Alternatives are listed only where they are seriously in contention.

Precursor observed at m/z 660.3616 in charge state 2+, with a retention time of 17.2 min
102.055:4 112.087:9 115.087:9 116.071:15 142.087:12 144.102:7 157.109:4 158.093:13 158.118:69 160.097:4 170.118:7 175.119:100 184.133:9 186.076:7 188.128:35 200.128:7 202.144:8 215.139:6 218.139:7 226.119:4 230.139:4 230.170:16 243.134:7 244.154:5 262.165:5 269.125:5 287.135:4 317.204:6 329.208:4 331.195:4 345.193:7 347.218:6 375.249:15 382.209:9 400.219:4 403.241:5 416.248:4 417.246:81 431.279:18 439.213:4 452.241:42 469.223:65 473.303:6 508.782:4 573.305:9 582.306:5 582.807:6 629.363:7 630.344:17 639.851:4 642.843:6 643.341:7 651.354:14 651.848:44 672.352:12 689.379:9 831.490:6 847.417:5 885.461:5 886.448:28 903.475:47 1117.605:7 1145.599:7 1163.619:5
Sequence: (tmt)-SRSEVDLER (prob. 99%)
PTMs: a TMT 6/10/11-plex tag on the N-terminus | Chemical formula: C51[13C]4H95N16[15N]O20 | Theoretical neutral mass: 1318.7044 Da | Error: +3.2 ppm | Matched intensity: 55% | Bond coverage: 6 of 8 | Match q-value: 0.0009 | Protein match: GMP reductase 1 (Gmpr, Q9DCZ1) | Residues: 26-34
Marked peaks:
| m/z | ion |
|---|---|
| 175.119 | y1 |
| 417.246 | y3 |
| 847.417 | y7 |
| 317.204 | b1 |
| 473.303 | b2 |
| 689.379 | b4 |
| 345.193 | b4++ |
| 903.475 | b6 |
| 452.241 | b6++ |
| 508.782 | b7++ |
| 1145.599 | b8 |
| 573.305 | b8++ |
| 157.109 | y1-H2O |
| 158.093 | y1-NH3 |
| 287.135 | y2-NH3 |
| 400.219 | y3-NH3 |
| 672.352 | b4-NH3 |
| 885.461 | b6-H2O |
| 886.448 | b6-NH3 |
| 1117.605 | a8 |
| 651.354 | parent-H2O++ |
| 651.848 | parent-NH3++ |
| 215.139 | int(LE-CO) |
| 243.134 | int(LE) |
| 102.055 | imm. E |
| 112.087 | imm. R-NH3 |
| 230.170 | cleaved tag |

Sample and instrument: The specimen is from Mus musculus. Conditions of this sample: strain: C57BL/6 background; material: tibialis anterior muscle; health: mixed: healthy and Duchenne muscular dystrophy models; time: 16 weeks of age; multiplexed genotypes: wild type, mdx, mdx52 (3 mice each); fraction: IEF fraction 65. Proteins were subjected to digestion with trypsin. Which instrument and fragmentation? Q Exactive and HCD.